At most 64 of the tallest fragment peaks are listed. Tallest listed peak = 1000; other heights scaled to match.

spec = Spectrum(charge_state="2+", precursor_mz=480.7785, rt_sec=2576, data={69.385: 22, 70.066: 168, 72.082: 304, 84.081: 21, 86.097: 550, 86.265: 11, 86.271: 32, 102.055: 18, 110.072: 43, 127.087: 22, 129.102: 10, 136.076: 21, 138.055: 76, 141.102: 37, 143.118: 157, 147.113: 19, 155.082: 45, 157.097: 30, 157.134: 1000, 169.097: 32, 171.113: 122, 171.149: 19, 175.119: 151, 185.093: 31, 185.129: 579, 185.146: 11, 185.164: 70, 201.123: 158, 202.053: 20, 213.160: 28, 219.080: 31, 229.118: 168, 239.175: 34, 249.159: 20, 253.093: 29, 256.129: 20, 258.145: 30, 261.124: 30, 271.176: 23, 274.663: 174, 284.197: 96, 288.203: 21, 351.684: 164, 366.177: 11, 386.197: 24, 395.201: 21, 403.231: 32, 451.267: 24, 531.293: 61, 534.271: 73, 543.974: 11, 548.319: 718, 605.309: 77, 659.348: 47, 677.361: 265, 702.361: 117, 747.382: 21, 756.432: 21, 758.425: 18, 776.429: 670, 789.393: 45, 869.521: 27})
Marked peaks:
157.134,a2
548.319,y4
776.429,y6
185.129,b2
86.097,Imm-L/I
72.082,Imm-V
677.361,y5
274.663,y4 2+
229.118,internal VE
70.066,Imm-P
201.123,internal VE-CO
175.119,y1
284.197,b3
185.164,internal IV-CO
531.293,y4-NH3
659.348,y5-H2O
261.124,internal PY
213.160,internal IV
451.267,y3
271.176,y2-NH3
136.076,Imm-Y
288.203,y2
758.425,y6-H2O
102.055,Imm-E
Leading candidate: AIVEPYIR (prob. 99%)
Elemental formula: C45H73N11O12 | Calculated monoisotopic mass: 959.5440 Da | Cleavages seen: 6 of 7 | Precursor neutral mass: 959.542 Da | Order not shown by the fragments: A1-I2
Further peaks fit a co-eluting peptide: GLSPAMLDR/2 at m/z 480.25, with b2 171.113, b3 258.145, y3 403.231, y4 534.271, y5 605.309, y6 702.361, y7 789.393

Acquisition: The sample analysed here came from Paracoccus denitrificans SD1. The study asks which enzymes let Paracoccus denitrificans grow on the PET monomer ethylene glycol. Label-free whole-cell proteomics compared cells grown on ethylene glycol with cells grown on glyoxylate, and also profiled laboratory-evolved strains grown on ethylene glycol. Recorded for this sample: material: cells. The proteins had been digested by trypsin. MS instrument: Orbitrap Exploris 480 | fragmentation: HCD.